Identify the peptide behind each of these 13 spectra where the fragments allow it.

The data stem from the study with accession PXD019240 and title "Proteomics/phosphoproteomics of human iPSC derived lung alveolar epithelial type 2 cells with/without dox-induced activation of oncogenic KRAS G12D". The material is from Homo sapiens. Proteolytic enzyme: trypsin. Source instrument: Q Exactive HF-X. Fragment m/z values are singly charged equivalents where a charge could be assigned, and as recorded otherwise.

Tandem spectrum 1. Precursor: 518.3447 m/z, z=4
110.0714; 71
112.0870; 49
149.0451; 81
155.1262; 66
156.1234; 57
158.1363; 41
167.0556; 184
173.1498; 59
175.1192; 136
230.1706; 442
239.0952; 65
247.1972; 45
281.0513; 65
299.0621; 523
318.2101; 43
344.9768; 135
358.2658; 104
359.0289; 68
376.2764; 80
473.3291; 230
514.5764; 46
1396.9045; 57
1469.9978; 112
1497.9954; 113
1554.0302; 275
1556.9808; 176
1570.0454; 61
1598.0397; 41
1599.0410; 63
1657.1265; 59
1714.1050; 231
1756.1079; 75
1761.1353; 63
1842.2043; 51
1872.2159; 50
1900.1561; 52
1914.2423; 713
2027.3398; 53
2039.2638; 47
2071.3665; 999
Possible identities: {"(tmt)-KPK(tmt)K(tmt)AAGGATPK(tmt)": "40%", "K(tmt)PK(tmt)K(tmt)AAGGATPK(tmt)": "20%"}
The peaks do not settle the modification site.
Fragment annotation, taking the likeliest candidate: 230.1706 (cleaved tag); 358.2658 (b1); 376.2764 (y1); 473.3291 (y2); 1570.0454 (a10); 1598.0397 (b10); 1599.0410 (y10-NH3)

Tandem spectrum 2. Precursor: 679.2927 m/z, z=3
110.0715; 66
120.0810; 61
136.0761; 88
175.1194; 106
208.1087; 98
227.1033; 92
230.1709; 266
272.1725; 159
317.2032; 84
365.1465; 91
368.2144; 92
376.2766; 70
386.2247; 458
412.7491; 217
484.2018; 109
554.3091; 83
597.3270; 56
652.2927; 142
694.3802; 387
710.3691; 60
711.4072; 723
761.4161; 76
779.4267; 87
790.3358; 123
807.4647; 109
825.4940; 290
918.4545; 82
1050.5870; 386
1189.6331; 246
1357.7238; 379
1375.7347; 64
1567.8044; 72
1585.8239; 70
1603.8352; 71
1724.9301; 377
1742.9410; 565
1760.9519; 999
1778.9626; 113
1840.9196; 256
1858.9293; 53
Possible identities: {"(tmt)-SS(ph)PAS(ph)S(ph)PELPWRPR": "98%"}
Fragment annotation: 175.1194 (y1); 230.1709 (cleaved tag); 272.1725 (y2); 317.2032 (b1); 386.2247 (b2-H3PO4); 412.7491 (y6++); 484.2018 (b2); 597.3270 (y4-NH3); 652.2927 (b4); 694.3802 (y5-NH3); 711.4072 (y5); 779.4267 (internal-PELPWR); 807.4647 (y6-NH3); 1050.5870 (y8)

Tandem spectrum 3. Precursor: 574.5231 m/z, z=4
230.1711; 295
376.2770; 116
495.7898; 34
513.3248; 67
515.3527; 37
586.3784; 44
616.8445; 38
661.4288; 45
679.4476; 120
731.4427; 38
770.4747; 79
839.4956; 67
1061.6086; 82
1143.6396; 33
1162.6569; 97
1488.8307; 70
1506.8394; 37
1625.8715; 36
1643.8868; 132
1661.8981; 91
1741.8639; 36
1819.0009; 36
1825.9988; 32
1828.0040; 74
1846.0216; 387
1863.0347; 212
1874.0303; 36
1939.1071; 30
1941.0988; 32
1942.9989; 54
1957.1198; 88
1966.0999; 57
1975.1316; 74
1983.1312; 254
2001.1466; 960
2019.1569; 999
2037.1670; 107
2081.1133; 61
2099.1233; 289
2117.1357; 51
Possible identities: {"(tmt)-T(ph)LSTRS(ph)TANQS(ph)FRK(tmt)": "35%", "(tmt)-TLS(ph)TRS(ph)TANQS(ph)FRK(tmt)": "25%", "(tmt)-T(ph)LSTRST(ph)ANQS(ph)FRK(tmt)": "10%", "(tmt)-TLS(ph)TRST(ph)ANQS(ph)FRK(tmt)": "5%"}
The peaks do not settle the modification site.
Fragment annotation, taking the likeliest candidate: 230.1711 (cleaved tag); 376.2770 (y1); 495.7898 (y6-H3PO4++); 513.3248 (b3-H3PO4); 515.3527 (y2-NH3); 679.4476 (y3); 770.4747 (b5-H3PO4); 1061.6086 (y7-H3PO4); 1162.6569 (y8-H3PO4)

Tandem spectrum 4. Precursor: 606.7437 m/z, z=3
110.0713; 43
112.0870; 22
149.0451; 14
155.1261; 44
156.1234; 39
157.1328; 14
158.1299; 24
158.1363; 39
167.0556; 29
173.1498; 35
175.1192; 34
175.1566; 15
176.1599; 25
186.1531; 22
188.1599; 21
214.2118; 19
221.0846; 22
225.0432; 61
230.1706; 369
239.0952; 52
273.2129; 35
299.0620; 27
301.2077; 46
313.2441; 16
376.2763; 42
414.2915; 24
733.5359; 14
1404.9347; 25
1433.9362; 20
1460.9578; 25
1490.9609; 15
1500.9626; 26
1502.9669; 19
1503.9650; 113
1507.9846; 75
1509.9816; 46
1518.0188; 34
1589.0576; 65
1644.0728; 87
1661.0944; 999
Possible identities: {"(tmt)-AINK(tmt)AQK(tmt)K(tmt) with an M+1 precursor": "65%"}
Fragment annotation: 230.1706 (cleaved tag); 273.2129 (a1); 301.2077 (b1); 376.2763 (y1); 414.2915 (b2); 733.5359 (y2)

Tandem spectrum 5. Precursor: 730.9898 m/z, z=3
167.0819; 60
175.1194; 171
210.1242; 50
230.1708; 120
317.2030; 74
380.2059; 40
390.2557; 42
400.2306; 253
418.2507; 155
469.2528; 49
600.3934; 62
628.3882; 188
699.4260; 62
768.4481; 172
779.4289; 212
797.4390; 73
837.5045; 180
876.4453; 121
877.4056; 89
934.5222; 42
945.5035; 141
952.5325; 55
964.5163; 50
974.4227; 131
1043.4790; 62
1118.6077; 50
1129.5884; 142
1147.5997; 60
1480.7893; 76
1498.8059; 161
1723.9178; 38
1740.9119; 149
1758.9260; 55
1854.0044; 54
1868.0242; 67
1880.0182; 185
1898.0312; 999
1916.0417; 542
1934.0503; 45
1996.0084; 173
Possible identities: {"(tmt)-STPLAS(ph)PSPS(ph)PGRS(ph)PQR": "55%", "(tmt)-STPLASPS(ph)PS(ph)PGRS(ph)PQR": "40%"}
The peaks do not settle the modification site.
Fragment annotation, taking the likeliest candidate: 175.1194 (y1); 230.1708 (cleaved tag); 317.2030 (b1); 390.2557 (a2); 400.2306 (y3); 418.2507 (b2); 469.2528 (y4-H3PO4); 600.3934 (a4); 628.3882 (b4); 699.4260 (b5); 768.4481 (b6-H3PO4); 779.4289 (y7-H3PO4); 877.4056 (y7); 952.5325 (b8-H3PO4); 1043.4790 (y9-H3PO4)

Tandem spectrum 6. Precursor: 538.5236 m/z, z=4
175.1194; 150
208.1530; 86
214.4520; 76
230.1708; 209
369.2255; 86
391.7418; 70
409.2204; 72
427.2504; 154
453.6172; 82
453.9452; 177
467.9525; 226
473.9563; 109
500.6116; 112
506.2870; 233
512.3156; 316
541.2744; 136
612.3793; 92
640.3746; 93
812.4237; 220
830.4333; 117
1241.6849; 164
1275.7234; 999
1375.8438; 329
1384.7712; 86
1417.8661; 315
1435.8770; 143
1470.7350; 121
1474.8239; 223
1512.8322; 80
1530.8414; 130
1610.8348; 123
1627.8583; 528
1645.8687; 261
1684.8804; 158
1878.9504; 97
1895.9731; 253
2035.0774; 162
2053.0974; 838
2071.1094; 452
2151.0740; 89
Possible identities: {"(tmt)-RGSQGDS(ph)K(tmt)QQN(deam)GPPR": "85%"}
Fragment annotation: 175.1194 (y1); 230.1708 (cleaved tag); 369.2255 (y3); 409.2204 (y4-NH3); 512.3156 (b3-H2O); 541.2744 (y5); 640.3746 (b4-H2O); 812.4237 (b6-H2O); 830.4333 (b6); 1384.7712 (b9-H3PO4); 1512.8322 (b10-H3PO4); 1627.8583 (b11-H3PO4); 1684.8804 (b12-H3PO4); 2151.0740 (precursor)

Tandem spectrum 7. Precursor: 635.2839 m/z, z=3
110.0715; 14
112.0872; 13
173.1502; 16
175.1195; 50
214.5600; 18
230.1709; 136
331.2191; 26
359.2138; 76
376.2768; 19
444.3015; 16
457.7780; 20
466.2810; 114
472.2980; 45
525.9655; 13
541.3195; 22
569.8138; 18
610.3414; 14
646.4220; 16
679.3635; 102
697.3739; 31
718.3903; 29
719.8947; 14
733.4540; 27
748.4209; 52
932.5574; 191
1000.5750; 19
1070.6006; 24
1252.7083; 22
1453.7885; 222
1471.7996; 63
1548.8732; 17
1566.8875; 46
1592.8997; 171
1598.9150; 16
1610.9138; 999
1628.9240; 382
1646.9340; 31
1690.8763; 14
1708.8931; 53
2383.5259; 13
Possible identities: {"(tmt)-EIS(ph)S(ph)S(ph)PTSK(tmt)NR": "90%"}
Fragment annotation: 112.0872 (R-NH3 immonium); 175.1195 (y1); 230.1709 (cleaved tag); 331.2191 (a1); 359.2138 (b1); 444.3015 (a2); 466.2810 (y6++); 472.2980 (b2); 541.3195 (b3-H3PO4); 646.4220 (y3); 733.4540 (y4); 1000.5750 (y7-H3PO4)

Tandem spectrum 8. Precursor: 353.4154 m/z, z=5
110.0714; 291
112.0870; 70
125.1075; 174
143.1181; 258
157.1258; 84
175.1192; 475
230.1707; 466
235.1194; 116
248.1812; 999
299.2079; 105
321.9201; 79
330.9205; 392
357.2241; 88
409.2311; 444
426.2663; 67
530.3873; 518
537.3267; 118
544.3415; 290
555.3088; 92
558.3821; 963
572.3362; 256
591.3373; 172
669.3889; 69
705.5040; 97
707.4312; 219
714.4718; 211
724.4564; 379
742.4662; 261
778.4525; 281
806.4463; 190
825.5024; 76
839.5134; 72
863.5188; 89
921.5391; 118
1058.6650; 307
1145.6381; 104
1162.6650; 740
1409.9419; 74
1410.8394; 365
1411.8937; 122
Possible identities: unknown

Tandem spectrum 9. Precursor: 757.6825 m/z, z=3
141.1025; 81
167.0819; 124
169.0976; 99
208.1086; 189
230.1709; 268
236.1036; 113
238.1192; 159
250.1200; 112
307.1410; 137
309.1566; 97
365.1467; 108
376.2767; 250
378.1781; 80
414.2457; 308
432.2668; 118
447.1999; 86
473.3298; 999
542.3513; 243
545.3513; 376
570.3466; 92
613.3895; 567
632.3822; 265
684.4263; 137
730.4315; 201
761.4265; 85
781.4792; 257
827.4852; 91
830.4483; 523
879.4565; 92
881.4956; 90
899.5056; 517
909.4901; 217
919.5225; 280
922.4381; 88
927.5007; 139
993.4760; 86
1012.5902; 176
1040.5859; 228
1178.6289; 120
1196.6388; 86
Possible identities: {"(tmt)-TTLSES(ph)PLSS(ph)PAAS(ph)PK(tmt)": "80%", "(tmt)-TTLSES(ph)PLS(ph)SPAAS(ph)PK(tmt)": "20%"}
The peaks do not settle the modification site.
Fragment annotation, taking the likeliest candidate: 141.1025 (internal-PA-CO); 169.0976 (internal-PA); 230.1709 (cleaved tag); 376.2767 (y1); 432.2668 (b2); 473.3298 (y2); 542.3513 (y3-H3PO4); 545.3513 (b3); 613.3895 (y4-H3PO4); 632.3822 (b4); 684.4263 (y5-H3PO4); 761.4265 (b5); 781.4792 (y6-H3PO4); 830.4483 (b6-H3PO4); 879.4565 (y6); 927.5007 (b7-H3PO4); 1040.5859 (b8-H3PO4)

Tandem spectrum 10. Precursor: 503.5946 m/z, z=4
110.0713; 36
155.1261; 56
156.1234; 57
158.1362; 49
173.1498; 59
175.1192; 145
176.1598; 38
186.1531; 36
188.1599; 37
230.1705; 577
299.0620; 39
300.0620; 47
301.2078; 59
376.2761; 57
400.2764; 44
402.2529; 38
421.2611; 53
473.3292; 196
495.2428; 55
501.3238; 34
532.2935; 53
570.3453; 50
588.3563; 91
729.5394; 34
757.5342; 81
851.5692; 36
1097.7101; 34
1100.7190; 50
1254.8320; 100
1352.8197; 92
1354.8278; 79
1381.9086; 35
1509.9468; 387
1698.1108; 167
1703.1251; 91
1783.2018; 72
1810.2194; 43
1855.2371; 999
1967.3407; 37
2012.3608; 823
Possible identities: {"(tmt)-K(tmt)SPGPVRK(tmt)PK(tmt) with an M+1 precursor": "30%"}
Fragment annotation: 230.1705 (cleaved tag); 376.2761 (y1); 473.3292 (y2)

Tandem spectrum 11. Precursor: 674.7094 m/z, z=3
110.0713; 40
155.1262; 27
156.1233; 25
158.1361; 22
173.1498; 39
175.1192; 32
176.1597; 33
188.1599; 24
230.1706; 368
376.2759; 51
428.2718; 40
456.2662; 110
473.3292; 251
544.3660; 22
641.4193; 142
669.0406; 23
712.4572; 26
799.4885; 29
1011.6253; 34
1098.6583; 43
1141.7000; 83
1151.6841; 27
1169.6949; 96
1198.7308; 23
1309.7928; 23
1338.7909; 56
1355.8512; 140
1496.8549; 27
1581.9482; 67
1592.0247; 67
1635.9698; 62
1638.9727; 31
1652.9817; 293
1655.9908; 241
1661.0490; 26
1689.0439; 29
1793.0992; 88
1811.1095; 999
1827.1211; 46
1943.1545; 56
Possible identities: {"(tmt)-MPEPT(ph)K(tmt)SAPAPK(tmt) with an M+1 precursor": "85%"}
Fragment annotation: 230.1706 (cleaved tag); 376.2759 (y1); 473.3292 (y2); 544.3660 (y3); 641.4193 (y4); 712.4572 (y5); 799.4885 (y6)

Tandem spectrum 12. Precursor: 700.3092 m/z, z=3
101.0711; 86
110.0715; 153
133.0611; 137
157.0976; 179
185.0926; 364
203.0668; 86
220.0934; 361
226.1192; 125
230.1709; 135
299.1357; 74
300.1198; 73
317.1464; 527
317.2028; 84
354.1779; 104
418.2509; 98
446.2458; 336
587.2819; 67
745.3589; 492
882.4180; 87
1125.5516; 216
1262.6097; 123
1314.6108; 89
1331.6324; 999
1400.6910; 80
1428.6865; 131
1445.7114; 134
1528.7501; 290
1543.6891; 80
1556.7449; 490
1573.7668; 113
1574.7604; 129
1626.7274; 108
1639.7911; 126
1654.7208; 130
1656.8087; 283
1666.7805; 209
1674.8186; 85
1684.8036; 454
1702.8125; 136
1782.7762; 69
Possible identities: {"(tmt)-SEPSDHSRHS(ph)PQQPSN": "98%"}
Fragment annotation: 101.0711 (Q immonium); 110.0715 (H immonium); 133.0611 (y1); 157.0976 (internal-PS-CO); 185.0926 (internal-PS); 203.0668 (y2-NH3); 220.0934 (y2); 226.1192 (internal-PQ); 230.1709 (cleaved tag); 299.1357 (y3-H2O); 300.1198 (y3-NH3); 317.1464 (y3); 317.2028 (b1); 354.1779 (internal-PQQ); 418.2509 (a2); 446.2458 (b2); 745.3589 (b5); 882.4180 (b6); 1125.5516 (b8); 1262.6097 (b9); 1331.6324 (b10-H3PO4); 1428.6865 (b11-H3PO4); 1556.7449 (b12-H3PO4); 1626.7274 (a12); 1654.7208 (b12); 1684.8036 (b13-H3PO4); 1782.7762 (b13)

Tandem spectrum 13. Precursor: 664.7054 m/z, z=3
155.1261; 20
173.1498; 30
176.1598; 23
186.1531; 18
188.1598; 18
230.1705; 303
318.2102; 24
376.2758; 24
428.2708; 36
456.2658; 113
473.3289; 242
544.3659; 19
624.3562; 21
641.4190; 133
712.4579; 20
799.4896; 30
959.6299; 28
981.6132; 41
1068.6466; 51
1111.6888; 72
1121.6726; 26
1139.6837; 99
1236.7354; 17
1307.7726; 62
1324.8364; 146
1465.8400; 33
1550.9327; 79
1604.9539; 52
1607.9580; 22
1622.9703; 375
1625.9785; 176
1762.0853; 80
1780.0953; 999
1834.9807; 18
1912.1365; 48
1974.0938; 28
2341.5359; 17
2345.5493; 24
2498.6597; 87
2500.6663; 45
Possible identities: {"(tmt)-MPEPAK(tmt)S(ph)APAPK(tmt) with an M+1 precursor": "90%"}
Fragment annotation: 230.1705 (cleaved tag); 376.2758 (y1); 473.3289 (y2); 544.3659 (y3); 641.4190 (y4); 712.4579 (y5)